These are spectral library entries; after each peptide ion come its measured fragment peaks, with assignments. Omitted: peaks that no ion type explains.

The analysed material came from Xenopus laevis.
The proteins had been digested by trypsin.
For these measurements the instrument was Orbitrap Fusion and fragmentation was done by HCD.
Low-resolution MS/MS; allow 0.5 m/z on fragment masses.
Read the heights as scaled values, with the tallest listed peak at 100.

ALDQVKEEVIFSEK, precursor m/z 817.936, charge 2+
129.1 54 y1-H2O
147.0 40 y1
157.1 51 a2
185.1 30 b2
258.1 17 y2-H2O
276.1 15 y2
300.2 20 b3
363.1 67 y3
364.1 17 y3 M+1
428.2 37 b4
510.3 65 y4
511.2 17 y4 M+1
527.2 18 b5
668.3 22 y11(2+)
726.3 63 y12(2+)
782.6 34 y13(2+)
809.0 46 precursor-H2O(2+)
913.3 15 b8
980.4 38 y8
981.5 27 y8 M+1
1012.4 30 b9
1013.5 22 b9 M+1
1108.5 100 y9
1109.5 41 y9 M+1
1125.4 23 b10
1207.7 29 y10
1208.6 22 y10 M+1
Confidence: 99%

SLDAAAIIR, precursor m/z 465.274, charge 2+
173.1 100 a2
175.1 23 y1
201.2 20 b2
272.2 10 y5(2+)
316.1 11 b3
359.1 6 a4
472.4 10 y4
543.3 14 y5
544.3 7 y5 M+1
614.3 21 y6
729.4 59 y7
730.3 31 y7 M+1
Confidence: 99%

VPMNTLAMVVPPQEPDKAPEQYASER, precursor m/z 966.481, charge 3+
197.2 4 b2
442.1 8 b4
444.1 6 y4-H2O
515.2 3 a5
543.4 4 b5
628.3 9 a6
696.1 8 y12(2+)
753.1 5 y6
760.3 5 y13(2+)
858.3 9 b8
872.8 5 y15(2+)
921.6 100 y16(2+)
957.2 14 b9
971.1 15 y17(2+)
1020.6 10 y18(2+)
1050.5 4 y9
1056.4 8 b10
1086.4 14 y19(2+)
1121.7 24 y20(2+)
1178.3 9 y21(2+) or y10
1228.7 4 y22(2+)
1285.8 7 y23(2+)
1361.6 4 b13-NH3
1390.8 10 y12 or y25-H2O(2+)
Confidence: 99%

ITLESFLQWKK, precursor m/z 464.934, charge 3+
129.0 34 y1-H2O
147.0 33 y1
187.1 100 a2
215.1 65 b2
275.2 15 y2
352.1 13 y5(2+)
458.9 14 precursor-H2O(3+)
461.3 21 y3
572.3 20 y4-NH3
580.9 12 y9-H2O(2+)
589.4 19 y4
640.6 7 y10(2+)
702.4 15 y5
832.4 7 y6-NH3
849.5 9 y6
850.7 6 y6 M+1
919.5 5 y7-NH3
920.6 3 y7-NH3 M+1
936.5 31 y7
937.4 20 y7 M+1
1047.4 8 y8-H2O
1048.5 8 y8-NH3
1065.6 27 y8
1066.5 22 y8 M+1
Confidence: 99%

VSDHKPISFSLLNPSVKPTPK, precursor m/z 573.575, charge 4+
129.1 100 y1-H2O
147.1 30 y1
187.1 31 b2
226.2 24 y2-H2O
244.1 65 y2
345.2 15 y3
389.3 16 b7(2+)
424.2 24 y4-H2O
427.4 53 y8(2+)
442.1 27 y4
567.2 44 b5
597.5 57 y11(2+)
606.5 34 b11(2+)
641.1 43 y12(2+)
662.8 28 b12(2+)
664.0 28 y18(3+)
803.1 18 b15-H2O(2+)
811.7 23 b15(2+)
853.4 33 y8
950.5 12 y9-NH3
967.5 27 y9
1081.6 6 b10-NH3
1324.7 5 b12
Confidence: 99%